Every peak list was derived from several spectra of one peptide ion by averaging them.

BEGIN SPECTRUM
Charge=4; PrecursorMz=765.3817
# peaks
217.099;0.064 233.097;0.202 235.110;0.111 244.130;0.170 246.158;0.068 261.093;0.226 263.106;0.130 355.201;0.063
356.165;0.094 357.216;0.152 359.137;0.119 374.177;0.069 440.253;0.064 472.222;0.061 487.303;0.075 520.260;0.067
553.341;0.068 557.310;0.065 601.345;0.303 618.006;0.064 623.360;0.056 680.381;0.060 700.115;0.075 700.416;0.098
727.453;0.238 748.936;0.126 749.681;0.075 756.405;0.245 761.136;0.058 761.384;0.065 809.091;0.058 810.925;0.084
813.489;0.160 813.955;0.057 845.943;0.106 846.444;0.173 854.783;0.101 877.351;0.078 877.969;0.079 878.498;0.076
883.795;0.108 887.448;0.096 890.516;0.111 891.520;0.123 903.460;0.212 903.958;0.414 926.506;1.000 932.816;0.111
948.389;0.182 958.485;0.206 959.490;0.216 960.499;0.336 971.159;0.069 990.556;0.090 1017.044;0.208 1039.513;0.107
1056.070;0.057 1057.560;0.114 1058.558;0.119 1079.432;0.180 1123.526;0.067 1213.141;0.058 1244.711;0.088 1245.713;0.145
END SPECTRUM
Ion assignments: 487.30 (y4), 601.35 (y5), 700.42 (y6), 813.49 (y7), 1057.56 (y9), 748.94 (y13^2+), 877.97 (y15^2+), 926.51 (y16^2+), 618.01 (y16^3+), 990.56 (y17^2+), 1056.07 (y18^2+), 1213.14 (y21^2+), 809.09 (y21^3+), 854.78 (y22^3+), 883.80 (y23^3+), 932.82 (y24^3+), 971.16 (y25^3+), 263.11 (b2), 877.35 (b7), 948.39 (b8), 1079.43 (b9), 1123.53 (b19^2+), 235.11 (a2), 761.14 (p-NH3^4+), 355.20 (int(KPE)), 761.38 (p-NH3^4+ M+1), 1058.56 (y9 M+1)
Best match: FDFSHNEAMKPEEIRAVEDLVNAQIR
Confidence: confident, 99%
Mods: none
Calculated mass: 3057.4978 Da
Bond coverage: 16 of 25
Residues whose order the peaks leave open: N6-E7, I14-V17, E18-D19, A23-R26

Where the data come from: Sample: Escherichia coli. Fragmentation mode: HCD.